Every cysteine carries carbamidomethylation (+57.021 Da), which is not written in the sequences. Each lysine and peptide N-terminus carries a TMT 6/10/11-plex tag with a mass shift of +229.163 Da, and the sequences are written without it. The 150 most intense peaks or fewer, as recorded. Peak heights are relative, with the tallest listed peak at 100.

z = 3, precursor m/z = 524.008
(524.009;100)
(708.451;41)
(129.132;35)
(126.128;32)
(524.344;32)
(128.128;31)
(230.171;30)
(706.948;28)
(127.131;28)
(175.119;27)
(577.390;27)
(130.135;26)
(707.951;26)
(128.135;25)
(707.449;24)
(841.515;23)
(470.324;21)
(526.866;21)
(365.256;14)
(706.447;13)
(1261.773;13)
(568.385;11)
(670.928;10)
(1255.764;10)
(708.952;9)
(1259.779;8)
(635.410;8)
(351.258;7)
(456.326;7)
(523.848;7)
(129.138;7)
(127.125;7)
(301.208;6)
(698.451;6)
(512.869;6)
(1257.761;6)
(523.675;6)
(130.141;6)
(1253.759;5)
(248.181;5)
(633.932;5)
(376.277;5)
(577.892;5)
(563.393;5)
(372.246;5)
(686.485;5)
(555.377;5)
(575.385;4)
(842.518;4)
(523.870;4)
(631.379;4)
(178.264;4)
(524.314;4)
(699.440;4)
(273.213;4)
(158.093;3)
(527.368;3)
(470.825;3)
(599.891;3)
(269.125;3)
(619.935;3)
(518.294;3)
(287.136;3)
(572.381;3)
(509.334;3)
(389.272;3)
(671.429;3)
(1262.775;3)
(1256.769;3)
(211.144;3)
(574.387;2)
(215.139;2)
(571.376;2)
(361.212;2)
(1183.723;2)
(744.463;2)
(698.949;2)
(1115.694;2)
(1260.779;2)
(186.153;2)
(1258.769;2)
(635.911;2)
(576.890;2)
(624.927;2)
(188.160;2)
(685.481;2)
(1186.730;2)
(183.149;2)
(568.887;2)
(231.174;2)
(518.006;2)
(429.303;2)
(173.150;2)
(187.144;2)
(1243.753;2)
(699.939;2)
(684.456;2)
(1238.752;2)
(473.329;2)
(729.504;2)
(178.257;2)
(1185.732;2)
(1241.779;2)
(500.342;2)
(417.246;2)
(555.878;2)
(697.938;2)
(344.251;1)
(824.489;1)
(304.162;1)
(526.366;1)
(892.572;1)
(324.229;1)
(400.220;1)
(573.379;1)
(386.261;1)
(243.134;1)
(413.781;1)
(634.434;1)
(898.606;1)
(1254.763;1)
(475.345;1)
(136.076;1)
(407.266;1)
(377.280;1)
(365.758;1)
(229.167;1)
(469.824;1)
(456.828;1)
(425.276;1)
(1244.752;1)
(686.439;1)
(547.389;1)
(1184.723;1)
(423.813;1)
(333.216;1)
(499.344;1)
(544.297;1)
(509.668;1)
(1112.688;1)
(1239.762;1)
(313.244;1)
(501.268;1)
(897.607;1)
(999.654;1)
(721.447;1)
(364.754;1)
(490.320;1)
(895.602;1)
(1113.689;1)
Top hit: AAKPLLTLER
ID confidence: very high
Mods: only the fixed ones
Elemental formula: C66[13C]8H130N16[15N]2O18
Monoisotopic mass: 1569.0020 Da
Intensity explained: 62%
Bond coverage: 9 of 9
Protein match: Ribosome quality control complex subunit NEMF (LOC100771080, A0A8C2MHG6)
Species: Cricetulus griseus
Order not fixed by the main ion series: none
Fragment ions:
reporter ion	126.128
reporter ion	127.125
reporter ion	127.131
reporter ion	128.128
reporter ion	128.135
reporter ion	129.132
reporter ion	129.138
reporter ion	130.135
reporter ion	130.141
y_1-NH3	158.093
y_1	175.119
int PL-CO	183.149
int LT-CO	187.144
int PL	211.144
int LT	215.139
cleaved tag	230.171
cleaved tag 13C	231.174
int LE	243.134
a_1	273.213
y_2-NH3	287.136
b_1	301.208
y_2	304.162
int PLL	324.229
a_2	344.251
b_3^2+	365.256
b_3^2+ 13C	365.758
b_2	372.246
y_3-NH3	400.220
b_4^2+	413.781
y_3	417.246
int PLLT	425.276
int AK	429.303
b_5^2+	470.324
b_5^2+ 13C	470.825
y_4-NH3	501.268
parent-H2O^3+	518.006
y_4	518.294
parent^3+	524.009
parent^3+ 13C	524.344
b_6^2+	526.866
b_6^2+ 13C	527.368
b_7-H2O^2+	568.385
b_7-H2O^2+ 13C	568.887
b_7^2+	577.390
b_7^2+ 13C	577.892
y_8^2+	599.891
b_8-H2O^2+	624.927
y_5	631.379
b_8^2+	633.932
b_8^2+ 13C	634.434
y_9^2+	635.410
y_9^2+ 13C	635.911
b_9^2+	698.451
b_9^2+ 13C	698.949
b_3	729.504
y_6	744.463
y_7-NH3	824.489
y_7	841.515
y_7 13C	842.518

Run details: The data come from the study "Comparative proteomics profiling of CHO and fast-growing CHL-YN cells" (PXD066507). Species of origin: Cricetulus griseus. Sample details: tmt channels: CHO-K1-IgG cells, CHL-YN-IgG cells, lung tissue (triplicates); fraction: 24. Enzyme used for proteolysis: trypsin. Spectra from Orbitrap Fusion Lumos, fragmentation method HCD.